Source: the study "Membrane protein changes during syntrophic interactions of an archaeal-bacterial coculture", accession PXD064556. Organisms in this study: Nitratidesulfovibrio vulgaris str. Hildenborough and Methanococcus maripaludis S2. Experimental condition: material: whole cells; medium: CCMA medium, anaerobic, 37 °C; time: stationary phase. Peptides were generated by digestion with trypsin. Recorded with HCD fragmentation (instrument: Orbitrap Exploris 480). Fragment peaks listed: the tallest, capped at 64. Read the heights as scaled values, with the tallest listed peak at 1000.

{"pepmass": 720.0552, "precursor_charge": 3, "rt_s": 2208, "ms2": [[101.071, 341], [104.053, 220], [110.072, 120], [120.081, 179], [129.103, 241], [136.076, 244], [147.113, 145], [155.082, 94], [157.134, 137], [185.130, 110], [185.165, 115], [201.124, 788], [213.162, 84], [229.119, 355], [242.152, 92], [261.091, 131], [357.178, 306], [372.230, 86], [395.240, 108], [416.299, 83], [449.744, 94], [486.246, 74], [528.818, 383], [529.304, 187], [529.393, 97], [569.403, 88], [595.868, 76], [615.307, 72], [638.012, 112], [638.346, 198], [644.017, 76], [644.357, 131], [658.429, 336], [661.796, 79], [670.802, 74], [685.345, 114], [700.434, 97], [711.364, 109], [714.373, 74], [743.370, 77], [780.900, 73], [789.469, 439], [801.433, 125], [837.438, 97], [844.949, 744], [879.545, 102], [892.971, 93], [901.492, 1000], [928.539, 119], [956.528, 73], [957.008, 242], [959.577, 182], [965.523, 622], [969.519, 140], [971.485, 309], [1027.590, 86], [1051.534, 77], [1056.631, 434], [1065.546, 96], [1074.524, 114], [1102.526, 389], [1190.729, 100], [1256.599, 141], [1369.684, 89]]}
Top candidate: DLQLSEREMPGLMELIRK - 99%
Modifications: none
Chemical formula: C92H160N26O29S2
Precursor error: +7.0 ppm
Intensity explained: 73%
Protein match: Adenosylhomocysteinase (ahcY, Q72EH1)
Protein positions: 30-47
Taxon: Nitratidesulfovibrio vulgaris
Fragment matches:
Q immonium 101.07
M immonium 104.05
y1-H2O 129.10
y1 147.11
internal PG 155.08
a2 201.12
b2 229.12
internal LQ 242.15
internal EM 261.09
b3 357.18
y6++ 395.24
y3 416.30
b8++ 486.25
y9++ 528.82
y16+++ 644.02
y16+++ isotope 644.36
y5 658.43
b12++ 685.35
parent-NH3+++ 714.37
y6 789.47
y13++ 801.43
y14++ 844.95
y15-NH3++ 892.97
y15++ 901.49
y16-NH3++ 957.01
y8 959.58
y16++ 965.52
b8 971.49
y9 1056.63
a9 1074.52
b9 1102.53
b11 1256.60
b12 1369.68